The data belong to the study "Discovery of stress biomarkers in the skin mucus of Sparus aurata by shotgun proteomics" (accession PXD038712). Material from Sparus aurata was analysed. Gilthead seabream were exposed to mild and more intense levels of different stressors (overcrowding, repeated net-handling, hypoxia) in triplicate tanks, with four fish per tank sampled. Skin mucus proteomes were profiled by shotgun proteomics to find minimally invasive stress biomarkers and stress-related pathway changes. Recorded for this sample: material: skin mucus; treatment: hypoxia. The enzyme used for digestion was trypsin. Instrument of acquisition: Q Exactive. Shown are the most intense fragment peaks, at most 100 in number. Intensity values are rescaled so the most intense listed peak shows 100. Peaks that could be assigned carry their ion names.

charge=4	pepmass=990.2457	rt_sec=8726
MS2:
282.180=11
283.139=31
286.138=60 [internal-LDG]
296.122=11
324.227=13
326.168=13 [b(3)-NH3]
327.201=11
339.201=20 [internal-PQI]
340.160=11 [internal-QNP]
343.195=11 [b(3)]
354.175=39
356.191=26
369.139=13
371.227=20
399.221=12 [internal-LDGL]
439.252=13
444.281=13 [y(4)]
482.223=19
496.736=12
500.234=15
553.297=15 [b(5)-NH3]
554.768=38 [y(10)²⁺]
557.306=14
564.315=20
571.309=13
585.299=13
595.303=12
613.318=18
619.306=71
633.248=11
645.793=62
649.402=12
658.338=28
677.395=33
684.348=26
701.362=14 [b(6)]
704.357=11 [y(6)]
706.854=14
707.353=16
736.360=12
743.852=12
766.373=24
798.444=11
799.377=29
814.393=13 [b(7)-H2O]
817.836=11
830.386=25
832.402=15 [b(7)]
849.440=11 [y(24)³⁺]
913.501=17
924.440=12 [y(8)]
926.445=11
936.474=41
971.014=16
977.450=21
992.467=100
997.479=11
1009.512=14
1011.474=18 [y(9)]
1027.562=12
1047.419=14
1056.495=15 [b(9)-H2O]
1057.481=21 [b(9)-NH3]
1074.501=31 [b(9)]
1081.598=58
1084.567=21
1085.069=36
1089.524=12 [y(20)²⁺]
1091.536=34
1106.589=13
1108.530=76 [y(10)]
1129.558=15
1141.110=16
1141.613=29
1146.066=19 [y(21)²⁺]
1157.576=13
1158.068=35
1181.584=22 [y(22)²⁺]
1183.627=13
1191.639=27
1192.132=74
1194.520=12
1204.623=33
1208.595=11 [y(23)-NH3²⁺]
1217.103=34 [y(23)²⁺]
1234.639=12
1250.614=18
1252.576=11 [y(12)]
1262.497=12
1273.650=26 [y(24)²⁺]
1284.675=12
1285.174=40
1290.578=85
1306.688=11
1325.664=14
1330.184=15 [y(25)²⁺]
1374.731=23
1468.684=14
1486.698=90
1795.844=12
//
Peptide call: QLTVQMMQNPQILAALQERLDGLNGSPSGYMESLPK
Assignment confidence: 90%
Could also be: none in contention
Modifications: none | Elemental formula: C170H281N47O55S3 | Calculated mass: 3956.9798 Da | Precursor error: -6.6 ppm | Matched intensity: 25% | Bonds covered: 16 of 35 | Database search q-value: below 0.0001 | From protein: Nucleosome assembly protein 1-like 1 (NAP1L1, A0A671YLG1) | Protein positions: 22-57 | Order not shown by the fragments: Q1-T3, V4-M6, Q8-N9, P10-Q11, Q17-N24, G25-S26, G29-Y30, M31-E32, S33-K36